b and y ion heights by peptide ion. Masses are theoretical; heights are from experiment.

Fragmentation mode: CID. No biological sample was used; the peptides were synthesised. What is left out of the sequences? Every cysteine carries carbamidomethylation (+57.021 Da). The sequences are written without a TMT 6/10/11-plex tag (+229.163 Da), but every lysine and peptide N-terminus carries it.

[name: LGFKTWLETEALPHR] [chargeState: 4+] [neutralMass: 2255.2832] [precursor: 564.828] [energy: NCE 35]
# mz;Relative;annotation
175.119;5;y1
205.119;6;y3 2+
261.661;2;y4 2+
297.180;3;y5 2+
312.178;4;y2
343.254;4;b1
361.701;3;y6 2+
400.276;3;b2
409.231;100;y3
412.225;12;y7 2+
417.888;3;y10 3+
451.570;4;y11 3+
452.805;18;b4 2+
476.746;9;y8 2+
503.328;19;b5 2+
522.315;20;y4
547.344;22;b3
593.352;33;y5
596.368;58;b6 2+
619.679;2;y13 3+
626.328;2;y10 2+
638.686;2;y14 3+
652.910;55;b7 2+
676.852;2;y11 2+
694.731;13;b14 3+
717.431;62;b8 2+
722.394;15;y6
767.955;19;b9 2+
823.442;12;y7
832.477;28;b10 2+
867.995;79;b11 2+
924.537;8;b12 2+
952.485;5;y8
973.064;3;b13 2+

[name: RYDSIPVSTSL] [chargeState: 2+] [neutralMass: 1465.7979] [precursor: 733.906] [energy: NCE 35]
# mz;Relative;annotation
219.134;3;y2
320.182;2;y3
386.271;5;b1
407.214;6;y4
432.742;8;b5 2+
481.269;24;b6 2+
506.282;2;y5
530.803;29;b7 2+
549.335;7;b2
574.319;19;b8 2+
603.335;83;y6
624.843;35;b9 2+
664.362;63;b3
668.359;100;b10 2+
716.419;26;y7
751.394;17;b4
803.451;7;y8
864.478;88;b5
918.478;5;y9
961.530;1;b6
1060.599;31;b7
1147.631;11;b8
1248.679;4;b9

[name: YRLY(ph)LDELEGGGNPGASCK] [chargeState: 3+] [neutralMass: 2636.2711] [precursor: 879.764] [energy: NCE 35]
# mz;Relative;annotation
376.276;17;y1
393.234;2;b1
424.729;21;y6 2+
453.228;1;b4 2+
481.750;2;y7 2+
510.261;2;y8 2+
536.306;8;y2
538.771;3;y9 2+
549.335;2;b2
567.282;18;y10 2+
623.338;18;y3
631.805;12;y11 2+
662.419;3;b3
688.346;15;y12 2+
694.376;10;y4
751.397;10;y5
752.867;24;y13 2+
781.379;13;b10 2+
809.889;13;b11 2+
838.400;20;b12 2+
848.450;100;y6
866.922;2;y15 2+
895.422;64;b13 2+
905.448;5;b4
943.948;6;b14 2+
962.493;4;y7
972.459;9;b15 2+
988.437;2;y16 2+
1007.977;18;b16 2+
1018.532;3;b5
1019.514;6;y8
1044.979;3;y17 2+
1051.493;2;b17 2+
1076.536;4;y9
1123.030;4;y18 2+
1131.509;4;b18 2+
1133.559;13;y10
1262.602;7;y11
1375.686;3;y12
1504.729;6;y13
1561.750;2;b10
1619.753;1;y14
1675.793;1;b12
1789.836;2;b13

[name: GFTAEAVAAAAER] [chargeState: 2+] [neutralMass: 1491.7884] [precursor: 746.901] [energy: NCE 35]
# mz;Relative;annotation
287.192;24;b1
294.659;3;y6 2+
304.162;3;y2
344.193;7;y7 2+
375.199;6;y3
434.260;38;b2
444.233;9;y9 2+
446.236;19;y4
479.751;12;y10 2+
517.273;26;y5
530.275;12;y11 2+
535.308;46;b3
588.310;93;y6
603.809;6;y12 2+
606.345;38;b4
687.378;74;y7
735.387;51;b5
758.416;69;y8
806.425;100;b6
887.458;54;y9
905.493;87;b7
958.495;53;y10
976.530;59;b8
1047.567;47;b9
1059.543;78;y11
1118.604;35;b10
1189.641;19;b11
1206.611;31;y12
1318.684;74;b12

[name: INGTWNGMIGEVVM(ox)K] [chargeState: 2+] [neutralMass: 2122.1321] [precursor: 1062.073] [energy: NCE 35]
# mz;Relative;annotation
343.254;13;b1
376.276;29;y1
457.297;13;b2
514.319;6;b3
523.311;19;y2
615.366;32;b4
622.380;18;y3
721.448;19;y4
754.894;3;y11 2+
801.446;26;b5
805.418;4;y12 2+
850.491;8;y5
890.950;5;y14 2+
907.512;74;y6
915.489;58;b6
972.510;23;b7
1020.596;100;y7
1103.551;61;b8
1151.637;8;y8
1208.658;34;y9
1216.635;79;b9
1273.656;14;b10
1322.701;25;y10
1402.699;36;b11
1501.767;43;b12
1508.780;16;y11
1600.835;44;b13
1609.828;4;y12
1666.849;10;y13
1747.871;9;b14
1780.892;18;y14

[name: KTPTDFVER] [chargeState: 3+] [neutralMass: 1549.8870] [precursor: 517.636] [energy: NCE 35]
# mz;Relative;annotation
175.119;8;y1
294.218;4;b1 2+
344.742;10;b2 2+
432.217;1;y7 2+
443.792;2;b4 2+
501.305;100;b5 2+
550.298;30;y4
574.839;23;b6 2+
587.428;1;b1
624.374;23;b7 2+
665.325;2;y5
688.895;51;b8 2+
863.426;6;y7
964.473;2;y8

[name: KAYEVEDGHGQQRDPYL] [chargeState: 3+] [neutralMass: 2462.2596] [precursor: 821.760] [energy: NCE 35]
# mz;Relative;annotation
295.165;1;y2
329.736;1;b2 2+
392.218;5;y3
411.268;5;b3 2+
475.789;20;b4 2+
488.746;3;y8 2+
525.323;8;b5 2+
557.275;5;y9 2+
585.786;8;y10 2+
587.428;11;b1
589.845;16;b6 2+
643.300;5;y11 2+
647.358;100;b7 2+
658.465;7;b2
663.346;11;y5
675.869;20;b8 2+
707.821;11;y12 2+
744.398;31;b9 2+
757.355;33;y13 2+
772.909;32;b10 2+
791.405;15;y6
836.938;9;b11 2+
900.968;9;b12 2+
903.408;3;y15 2+
919.463;7;y7
938.927;3;y16 2+
950.571;11;b4
976.485;33;y8
979.018;8;b13 2+
1036.532;67;b14 2+
1049.640;5;b5
1113.544;4;y9
1166.590;1;b16 2+
1170.565;31;y10
1178.682;8;b6
1285.592;5;y11
1293.709;21;b7
1350.731;8;b8
1414.635;3;y12
1487.789;4;b9
1513.703;1;y13

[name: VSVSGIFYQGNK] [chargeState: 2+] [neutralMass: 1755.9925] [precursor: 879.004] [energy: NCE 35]
# mz;Relative;annotation
329.239;28;b1
376.276;17;y1
416.271;40;b2
490.319;10;y2
515.339;31;b3
547.340;52;y3
602.371;31;b4
659.393;62;b5
675.399;34;y4
772.477;76;b6
838.462;65;y5
919.545;52;b7
985.530;100;y6
1082.608;29;b8
1098.615;15;y7
1155.636;49;y8
1210.667;29;b9
1242.668;81;y9
1267.688;7;b10
1341.736;18;y10
1381.731;11;b11
1428.768;66;y11

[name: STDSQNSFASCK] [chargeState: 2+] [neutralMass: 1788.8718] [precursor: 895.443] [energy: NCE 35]
# mz;Relative;annotation
317.202;5;b1
376.276;12;y1
418.250;7;b2
533.277;100;b3
536.306;16;y2
620.309;8;b4
623.338;34;y3
694.376;27;y4
748.367;13;b5
841.444;23;y5
862.410;20;b6
928.476;20;y6
949.442;12;b7
1042.519;22;y7
1096.511;13;b8
1167.548;22;b9
1170.578;7;y8
1254.580;8;b10
1257.609;90;y9
1372.636;7;y10
1414.611;5;b11
1473.684;8;y11